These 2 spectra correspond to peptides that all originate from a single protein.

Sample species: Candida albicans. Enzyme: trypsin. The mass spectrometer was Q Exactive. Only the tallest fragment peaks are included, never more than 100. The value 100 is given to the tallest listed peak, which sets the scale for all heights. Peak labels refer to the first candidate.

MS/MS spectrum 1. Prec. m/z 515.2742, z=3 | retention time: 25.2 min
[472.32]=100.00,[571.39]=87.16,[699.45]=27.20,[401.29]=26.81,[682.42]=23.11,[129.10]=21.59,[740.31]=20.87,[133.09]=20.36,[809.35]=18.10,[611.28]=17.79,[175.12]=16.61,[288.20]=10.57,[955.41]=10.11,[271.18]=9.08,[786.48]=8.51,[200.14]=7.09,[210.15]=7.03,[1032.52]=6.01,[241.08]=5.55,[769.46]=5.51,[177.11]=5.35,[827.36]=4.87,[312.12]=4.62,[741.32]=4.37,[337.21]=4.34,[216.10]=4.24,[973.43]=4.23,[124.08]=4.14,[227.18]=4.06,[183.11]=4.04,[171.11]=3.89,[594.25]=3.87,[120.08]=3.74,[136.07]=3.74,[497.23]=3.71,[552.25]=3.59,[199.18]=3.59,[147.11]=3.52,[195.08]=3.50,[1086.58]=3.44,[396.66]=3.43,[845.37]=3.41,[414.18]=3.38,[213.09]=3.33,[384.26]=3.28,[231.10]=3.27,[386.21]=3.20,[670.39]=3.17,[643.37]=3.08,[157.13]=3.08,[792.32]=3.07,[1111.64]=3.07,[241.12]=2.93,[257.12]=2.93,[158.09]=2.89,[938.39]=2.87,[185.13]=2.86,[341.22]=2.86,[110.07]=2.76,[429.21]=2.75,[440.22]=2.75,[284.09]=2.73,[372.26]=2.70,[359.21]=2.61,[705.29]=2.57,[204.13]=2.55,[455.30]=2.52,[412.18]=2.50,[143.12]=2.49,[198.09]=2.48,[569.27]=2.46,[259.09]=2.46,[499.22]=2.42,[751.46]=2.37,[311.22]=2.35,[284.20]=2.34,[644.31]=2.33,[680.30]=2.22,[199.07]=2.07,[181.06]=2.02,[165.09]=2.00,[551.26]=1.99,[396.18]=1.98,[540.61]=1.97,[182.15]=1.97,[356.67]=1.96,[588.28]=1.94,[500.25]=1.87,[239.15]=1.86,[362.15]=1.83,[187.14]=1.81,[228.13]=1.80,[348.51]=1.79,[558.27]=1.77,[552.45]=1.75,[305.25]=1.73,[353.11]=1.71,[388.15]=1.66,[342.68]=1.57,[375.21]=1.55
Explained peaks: {"175.12": "y1", "288.20": "y2", "401.29": "y3", "472.32": "y4", "571.39": "y5", "699.45": "y6", "786.48": "y7", "1086.58": "y10", "643.37": "y12(2+)", "259.09": "b2", "973.43": "b9", "158.09": "y1-17", "271.18": "y2-17", "384.26": "y3-17", "455.30": "y4-17", "682.42": "y6-17", "769.46": "y7-17", "241.08": "b2-18", "312.12": "b3-18", "440.22": "b4-18", "497.23": "b5-18", "611.28": "b6-18", "827.36": "b8-18", "414.18": "b8-18(2+)", "955.41": "b9-18", "231.10": "a2", "143.12": "VA-28 internal", "157.13": "AL-28 internal", "171.11": "VA internal", "185.13": "AL internal", "198.09": "SQ-18 internal", "199.18": "LI-28 internal", "200.14": "AK internal", "216.10": "SQ internal", "227.18": "LI internal", "228.13": "QV internal", "284.20": "VAL internal", "429.21": "KGNE internal"}
Suggested sequence: EEAKGNESQVALIR
Posterior probability: 0.99
Alternative assignments: none close

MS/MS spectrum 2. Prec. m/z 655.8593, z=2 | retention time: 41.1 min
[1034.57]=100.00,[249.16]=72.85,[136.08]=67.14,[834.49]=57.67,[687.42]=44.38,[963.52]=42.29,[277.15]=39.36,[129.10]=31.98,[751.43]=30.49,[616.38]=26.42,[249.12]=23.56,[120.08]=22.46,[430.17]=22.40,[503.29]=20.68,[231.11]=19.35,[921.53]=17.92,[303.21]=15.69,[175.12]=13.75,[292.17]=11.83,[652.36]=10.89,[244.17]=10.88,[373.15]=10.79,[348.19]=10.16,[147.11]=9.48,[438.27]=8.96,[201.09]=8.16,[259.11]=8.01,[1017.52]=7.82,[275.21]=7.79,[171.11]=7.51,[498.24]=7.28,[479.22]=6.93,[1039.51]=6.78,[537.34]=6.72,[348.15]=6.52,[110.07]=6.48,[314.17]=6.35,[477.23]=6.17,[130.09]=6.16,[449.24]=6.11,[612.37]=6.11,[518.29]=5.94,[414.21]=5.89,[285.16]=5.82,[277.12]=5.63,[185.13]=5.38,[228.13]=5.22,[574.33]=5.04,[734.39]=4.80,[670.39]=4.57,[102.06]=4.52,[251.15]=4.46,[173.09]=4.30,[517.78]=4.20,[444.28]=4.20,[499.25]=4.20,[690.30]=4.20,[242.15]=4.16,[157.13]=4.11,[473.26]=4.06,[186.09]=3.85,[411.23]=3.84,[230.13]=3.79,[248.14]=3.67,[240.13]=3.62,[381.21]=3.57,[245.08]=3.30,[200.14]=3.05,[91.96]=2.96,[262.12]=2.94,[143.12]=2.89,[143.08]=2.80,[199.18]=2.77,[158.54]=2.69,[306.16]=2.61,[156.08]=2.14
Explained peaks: {"175.12": "y1", "303.21": "y2", "503.29": "y4", "616.38": "y5", "687.42": "y6", "834.49": "y7", "963.52": "y8", "1034.57": "y9", "517.78": "y9(2+)", "574.33": "y10(2+)", "277.15": "b2", "348.19": "b3", "477.23": "b4", "670.39": "y6-17", "473.26": "y8-18(2+)", "249.16": "a2", "449.24": "a4", "157.13": "LA-28 internal", "173.09": "AE-28 internal", "185.13": "LA internal", "201.09": "AE internal", "314.17": "LAE internal", "348.15": "AEF internal", "102.06": "imm(E)", "120.08": "imm(F)", "136.08": "imm(Y)"}
Suggested sequence: YLAEFAIAEKR
Posterior probability: 0.99
Alternative assignments: none close
Probable second peptide in the scan: EFNGLVDVYKK [z=2] - y1 147.11, y2 275.21, b2 277.12, y3 438.27, y4 537.34, y5 652.36, y6 751.43

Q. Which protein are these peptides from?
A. 14-3-3 protein homolog (BMH1, O42766).

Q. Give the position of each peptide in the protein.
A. EEAKGNESQVALIR (71-84), YLAEFAIAEKR (132-142).

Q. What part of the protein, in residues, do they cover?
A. 25 of 264 amino acid residues (9%).